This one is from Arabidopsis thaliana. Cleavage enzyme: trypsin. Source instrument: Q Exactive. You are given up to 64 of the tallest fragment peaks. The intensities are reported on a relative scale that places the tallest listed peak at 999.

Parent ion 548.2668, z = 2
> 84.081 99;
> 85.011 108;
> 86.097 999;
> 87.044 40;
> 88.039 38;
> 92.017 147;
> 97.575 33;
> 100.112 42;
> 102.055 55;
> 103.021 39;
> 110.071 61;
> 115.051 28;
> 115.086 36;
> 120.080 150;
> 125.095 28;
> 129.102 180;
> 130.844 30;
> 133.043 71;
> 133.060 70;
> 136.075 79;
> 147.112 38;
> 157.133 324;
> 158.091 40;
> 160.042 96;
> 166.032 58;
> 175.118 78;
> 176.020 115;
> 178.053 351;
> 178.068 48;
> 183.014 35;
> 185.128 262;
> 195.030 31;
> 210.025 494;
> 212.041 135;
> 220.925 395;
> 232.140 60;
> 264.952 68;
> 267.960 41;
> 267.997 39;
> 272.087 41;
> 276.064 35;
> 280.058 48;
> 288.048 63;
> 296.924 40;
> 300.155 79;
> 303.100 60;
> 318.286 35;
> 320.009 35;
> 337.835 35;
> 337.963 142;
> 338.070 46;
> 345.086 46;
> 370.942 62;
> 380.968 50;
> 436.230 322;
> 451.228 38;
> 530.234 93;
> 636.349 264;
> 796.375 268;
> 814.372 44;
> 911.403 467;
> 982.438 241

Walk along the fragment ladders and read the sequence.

The precursor, m/z 548.2668 with charge state 2+, has neutral mass 1094.519 Da.

The y series goes from the C-terminus, and its starting value is water plus a proton (19.018):
y1 175.118: +156.100 = R
y2 232.140: +57.022 = G
y4 436.230: +204.090 = a gap consistent with F + G
y6 636.349: +200.119 = a gap consistent with L/I + S, or T + V
y7 796.375: +160.026 = C(+57.02)
y8 911.403: +115.028 = D
y9 982.438: +71.035 = A
How far from the last y ion to MH+? 113.09 = L/I

b series read N-terminus first; origin at a proton (1.007):
b2 185.128: +184.121 = a gap consistent with A + L/I
b3 300.155: +115.027 = D

Result: LADC(+57.02)<gap 200.119><gap 204.090>GR, incomplete where a mass is shown. L is written for L/I.

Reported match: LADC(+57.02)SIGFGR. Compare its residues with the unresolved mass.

SI accounts for the 200.119 gap (calc. 200.116).
GF accounts for the 204.090 gap (calc. 204.090).
The peptide's calculated mass is 1094.518 Da.

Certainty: 99%
Fragment matches: 86.097 -> immonium L/I; 88.039 -> immonium D; 120.080 -> immonium F; 133.043 -> immonium C(cam); 157.133 -> a2; 158.091 -> y1-NH3; 175.118 -> y1; 185.128 -> b2; 232.140 -> y2; 276.064 -> int(DC(+57.02)); 300.155 -> b3; 436.230 -> y4; 636.349 -> y6; 796.375 -> y7; 911.403 -> y8; 982.438 -> y9